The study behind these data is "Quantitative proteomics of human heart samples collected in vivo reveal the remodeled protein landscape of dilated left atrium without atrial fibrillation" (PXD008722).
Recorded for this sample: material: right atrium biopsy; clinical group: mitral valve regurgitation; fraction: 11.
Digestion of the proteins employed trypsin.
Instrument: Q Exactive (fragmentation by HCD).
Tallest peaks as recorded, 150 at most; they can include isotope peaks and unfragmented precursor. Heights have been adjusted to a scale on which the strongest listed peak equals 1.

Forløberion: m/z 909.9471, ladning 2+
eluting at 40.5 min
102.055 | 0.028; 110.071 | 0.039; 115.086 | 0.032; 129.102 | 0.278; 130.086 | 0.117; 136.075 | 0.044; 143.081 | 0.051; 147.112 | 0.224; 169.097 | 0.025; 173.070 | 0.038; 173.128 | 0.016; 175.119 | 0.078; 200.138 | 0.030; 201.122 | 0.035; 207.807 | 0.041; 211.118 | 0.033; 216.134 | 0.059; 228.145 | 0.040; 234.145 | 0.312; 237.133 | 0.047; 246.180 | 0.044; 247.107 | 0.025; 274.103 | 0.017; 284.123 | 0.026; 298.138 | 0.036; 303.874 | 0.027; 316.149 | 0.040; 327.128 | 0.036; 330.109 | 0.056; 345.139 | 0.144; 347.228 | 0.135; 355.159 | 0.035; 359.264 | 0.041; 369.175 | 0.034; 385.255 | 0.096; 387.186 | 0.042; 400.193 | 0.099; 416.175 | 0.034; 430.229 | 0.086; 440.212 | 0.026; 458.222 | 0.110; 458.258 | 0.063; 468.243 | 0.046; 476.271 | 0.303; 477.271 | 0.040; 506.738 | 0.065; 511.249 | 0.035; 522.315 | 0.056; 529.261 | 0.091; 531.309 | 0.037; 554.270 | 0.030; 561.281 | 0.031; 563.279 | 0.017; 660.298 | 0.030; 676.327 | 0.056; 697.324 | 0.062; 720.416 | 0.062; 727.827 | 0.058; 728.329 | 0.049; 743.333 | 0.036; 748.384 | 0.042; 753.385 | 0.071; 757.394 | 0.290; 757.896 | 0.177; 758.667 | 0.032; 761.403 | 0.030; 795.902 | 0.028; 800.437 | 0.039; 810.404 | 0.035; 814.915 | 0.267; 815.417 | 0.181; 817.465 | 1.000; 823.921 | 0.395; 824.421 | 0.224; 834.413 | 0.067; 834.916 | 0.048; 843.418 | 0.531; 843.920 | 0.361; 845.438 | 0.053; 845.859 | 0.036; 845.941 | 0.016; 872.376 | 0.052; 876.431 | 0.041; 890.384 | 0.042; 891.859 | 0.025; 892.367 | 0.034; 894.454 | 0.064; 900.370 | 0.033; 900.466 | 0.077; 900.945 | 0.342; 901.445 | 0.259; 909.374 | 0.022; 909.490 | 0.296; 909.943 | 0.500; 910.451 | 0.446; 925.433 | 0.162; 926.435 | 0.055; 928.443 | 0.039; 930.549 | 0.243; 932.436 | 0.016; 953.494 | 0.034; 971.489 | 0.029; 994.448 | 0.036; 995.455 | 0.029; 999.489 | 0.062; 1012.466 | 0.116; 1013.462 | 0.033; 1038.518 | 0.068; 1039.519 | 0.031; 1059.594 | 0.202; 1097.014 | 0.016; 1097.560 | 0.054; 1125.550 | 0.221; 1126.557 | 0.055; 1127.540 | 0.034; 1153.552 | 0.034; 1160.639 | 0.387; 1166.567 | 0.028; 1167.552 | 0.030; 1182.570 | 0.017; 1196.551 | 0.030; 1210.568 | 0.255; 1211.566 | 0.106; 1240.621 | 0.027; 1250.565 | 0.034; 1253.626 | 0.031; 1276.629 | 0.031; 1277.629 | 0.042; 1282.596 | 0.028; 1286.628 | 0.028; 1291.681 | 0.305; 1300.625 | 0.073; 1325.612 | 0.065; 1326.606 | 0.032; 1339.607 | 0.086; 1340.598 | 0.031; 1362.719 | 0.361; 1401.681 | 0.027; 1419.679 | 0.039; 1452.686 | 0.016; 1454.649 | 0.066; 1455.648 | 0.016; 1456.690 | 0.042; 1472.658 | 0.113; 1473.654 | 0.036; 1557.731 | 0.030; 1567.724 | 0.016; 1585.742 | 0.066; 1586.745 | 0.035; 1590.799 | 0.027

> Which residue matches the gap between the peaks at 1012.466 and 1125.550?
Delta = 113.084; match: leucine or isoleucine (L/I) (residue mass 113.084).

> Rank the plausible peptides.
GDARPAEIDSLW(+31.99)EISK
Certainty: 90%

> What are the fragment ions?
* 102.055 = immonium E
* 129.102 = y1-H2O
* 130.086 = y1-NH3
* 147.112 = y1
* 216.134 = y2-H2O
* 234.145 = y2
* 298.138 = int PAE
* 316.149 = int IDS
* 347.228 = y3
* 400.193 = b4
* 458.258 = y4-H2O
* 476.271 = y4
* 477.271 = y4 13C
* 506.738 = b10 2+
* 554.270 = b11-H2O 2+
* 563.279 = b11 2+
* 676.327 = y5-H2O
* 697.324 = b7
* 727.827 = b13-H2O 2+
* 728.329 = b13-H2O 2+ 13C
* 810.404 = b8
* 814.915 = y14-H2O 2+
* 815.417 = y14-H2O 2+ 13C
* 823.921 = y14 2+
* 824.421 = y14 2+ 13C
* 894.454 = y7
* 900.945 = parent-H2O 2+
* 901.445 = parent-H2O 2+ 13C
* 909.943 = parent 2+
* 910.451 = parent 2+ 13C
* 925.433 = b9
* 926.435 = b9 13C
* 994.448 = b10-H2O
* 995.455 = b10-H2O 13C
* 1012.466 = b10
* 1013.462 = b10 13C
* 1097.560 = a11
* 1125.550 = b11
* 1126.557 = b11 13C
* 1325.612 = b12-H2O
* 1326.606 = b12-H2O 13C
* 1401.681 = y12-H2O
* 1454.649 = b13-H2O
* 1455.648 = b13-H2O 13C
* 1472.658 = b13
* 1473.654 = b13 13C
* 1567.724 = b14-H2O
* 1585.742 = b14
* 1586.745 = b14 13C

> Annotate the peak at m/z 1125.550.
The ion observed at m/z 1125.550 is b11. It represents the first 11 residues (GDARPAEIDSL), charge 1+.

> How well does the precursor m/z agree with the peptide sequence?
Theory gives m/z 909.9471; the error is then 0.0 ppm.